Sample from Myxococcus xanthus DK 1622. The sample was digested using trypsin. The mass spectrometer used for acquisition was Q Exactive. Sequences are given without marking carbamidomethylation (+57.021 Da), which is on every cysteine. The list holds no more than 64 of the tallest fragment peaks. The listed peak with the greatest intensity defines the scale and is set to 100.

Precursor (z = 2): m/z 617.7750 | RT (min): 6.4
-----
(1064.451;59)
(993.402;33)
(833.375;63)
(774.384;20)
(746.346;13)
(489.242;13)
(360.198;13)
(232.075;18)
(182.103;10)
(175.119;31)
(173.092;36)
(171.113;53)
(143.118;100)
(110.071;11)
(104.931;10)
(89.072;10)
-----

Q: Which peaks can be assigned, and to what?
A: 175.119 (y1) | 489.242 (y4) | 746.346 (y6) | 833.375 (y7) | 993.402 (y8) | 1064.451 (y9) | 171.113 (b2) | 143.118 (a2) | 232.075 (AC internal)

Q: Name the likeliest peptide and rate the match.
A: AVACSQENAER
P(correct): 99%

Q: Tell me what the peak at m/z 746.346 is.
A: The identity of the m/z 746.346 peak is y6: the last 6 residues (QENAER), charge 1+.